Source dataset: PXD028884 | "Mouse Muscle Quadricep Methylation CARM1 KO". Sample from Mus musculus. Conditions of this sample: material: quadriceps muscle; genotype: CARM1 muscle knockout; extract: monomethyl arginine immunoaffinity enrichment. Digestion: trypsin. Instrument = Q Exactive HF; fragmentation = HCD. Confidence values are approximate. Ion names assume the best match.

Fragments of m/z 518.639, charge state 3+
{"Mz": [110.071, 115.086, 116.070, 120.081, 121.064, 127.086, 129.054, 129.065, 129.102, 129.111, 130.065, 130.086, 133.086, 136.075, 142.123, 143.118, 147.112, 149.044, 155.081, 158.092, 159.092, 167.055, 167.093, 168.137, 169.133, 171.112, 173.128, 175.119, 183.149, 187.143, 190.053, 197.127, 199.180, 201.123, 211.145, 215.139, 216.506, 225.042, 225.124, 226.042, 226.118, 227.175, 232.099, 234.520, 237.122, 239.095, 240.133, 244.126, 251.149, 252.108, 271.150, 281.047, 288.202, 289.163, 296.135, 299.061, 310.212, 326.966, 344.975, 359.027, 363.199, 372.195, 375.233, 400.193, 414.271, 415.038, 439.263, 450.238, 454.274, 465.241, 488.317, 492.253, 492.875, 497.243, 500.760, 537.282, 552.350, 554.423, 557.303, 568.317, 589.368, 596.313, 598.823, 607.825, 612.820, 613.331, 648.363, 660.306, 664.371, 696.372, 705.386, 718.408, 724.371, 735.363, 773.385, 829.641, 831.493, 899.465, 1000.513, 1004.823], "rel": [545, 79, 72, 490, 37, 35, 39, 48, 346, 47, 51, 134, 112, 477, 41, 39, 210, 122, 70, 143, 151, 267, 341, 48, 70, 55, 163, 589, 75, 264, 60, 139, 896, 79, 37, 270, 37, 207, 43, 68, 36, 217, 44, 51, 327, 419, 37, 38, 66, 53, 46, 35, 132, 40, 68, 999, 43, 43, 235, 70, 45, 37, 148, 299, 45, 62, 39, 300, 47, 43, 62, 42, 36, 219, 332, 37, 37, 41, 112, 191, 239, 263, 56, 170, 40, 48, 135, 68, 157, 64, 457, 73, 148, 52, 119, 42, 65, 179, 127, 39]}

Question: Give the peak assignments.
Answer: 199.180: a(2) | 175.119: y(1) | 110.071: imm. H | 705.386: y(7) | 500.760: y(9)²⁺ | 450.238: y(8)²⁺ | 227.175: b(2) | 899.465: y(8) | 607.825: y(11)²⁺ | 664.371: y(12)²⁺ | 158.092: y(1)-NH3 | 648.363: y(6) | 1000.513: y(9) | 557.303: y(10)²⁺ | 598.823: y(11)-H2O²⁺ | 363.199: y(3) | 492.253: y(9)-NH3²⁺ | 244.126: int GSV | 226.118: int GSV-H2O

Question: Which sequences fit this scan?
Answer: LILTLTH(+57.02)GSVVSTR [0.90]

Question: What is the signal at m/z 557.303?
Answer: The peak at m/z 557.303 comes from y(10)²⁺, that is, the last 10 residues (LTHGSVVSTR), charge 2+.

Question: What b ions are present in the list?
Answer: b2.

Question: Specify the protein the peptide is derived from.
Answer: Fatty acid-binding protein, heart (Fabp3, P11404), residues 114 to 127.

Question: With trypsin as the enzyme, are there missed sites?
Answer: Count: 0.